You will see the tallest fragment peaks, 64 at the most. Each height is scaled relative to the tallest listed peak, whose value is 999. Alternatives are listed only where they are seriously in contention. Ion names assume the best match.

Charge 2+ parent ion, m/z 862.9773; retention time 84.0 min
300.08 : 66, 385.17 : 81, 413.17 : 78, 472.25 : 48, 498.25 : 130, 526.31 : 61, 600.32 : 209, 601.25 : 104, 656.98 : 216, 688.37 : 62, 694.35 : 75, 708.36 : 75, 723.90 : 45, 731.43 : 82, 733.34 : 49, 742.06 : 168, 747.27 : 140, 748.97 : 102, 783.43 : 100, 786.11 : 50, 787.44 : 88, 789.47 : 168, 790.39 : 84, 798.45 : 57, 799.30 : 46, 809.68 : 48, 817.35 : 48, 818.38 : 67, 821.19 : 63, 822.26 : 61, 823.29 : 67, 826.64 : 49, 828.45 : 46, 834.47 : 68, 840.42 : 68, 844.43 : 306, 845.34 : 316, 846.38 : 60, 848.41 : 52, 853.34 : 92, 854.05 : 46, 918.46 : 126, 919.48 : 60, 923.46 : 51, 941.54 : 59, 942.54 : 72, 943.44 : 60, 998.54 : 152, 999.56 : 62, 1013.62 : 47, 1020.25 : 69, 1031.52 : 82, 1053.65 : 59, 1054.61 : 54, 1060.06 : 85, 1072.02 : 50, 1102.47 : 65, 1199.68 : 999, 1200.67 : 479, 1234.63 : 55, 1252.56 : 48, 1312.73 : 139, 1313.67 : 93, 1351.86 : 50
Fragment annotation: 300.08 (b3); 385.17 (a4); 413.17 (b4); 498.25 (a5); 526.31 (b5); 600.32 (y11^2); 656.98 (y12^2); 688.37 (y6); 694.35 (b7); 731.43 (b14-H2O^2); 742.06 (y14^2); 789.47 (y7 or b8-H2O); 854.05 (prec-H2O^2); 918.46 (y8); 919.48 (y8 M+1); 1013.62 (y9-H2O); 1031.52 (y9); 1199.68 (y11); 1200.67 (y11 M+1); 1312.73 (y12); 1313.67 (y12 M+1)
Best hit: LEGILPALETSHAFAR, 0.90
PTMs: none
Molecular formula: C78H125N21O23
Mass error: +8.3 ppm
Intensity explained: 51%
Bond coverage: 7 of 15
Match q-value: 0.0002
Protein: Tryptophan synthase beta chain (trpB, Q1CZH3)
Position in protein: 344-359
Taxon: Myxococcus xanthus

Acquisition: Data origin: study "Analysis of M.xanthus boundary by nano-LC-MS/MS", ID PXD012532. The sample comes from Myxococcus xanthus DK 1622. Protein digestion was performed with trypsin. Fragmentation: CID; instrument: LTQ Orbitrap Velos. Fragment masses are of low resolution, good to about 0.5 m/z.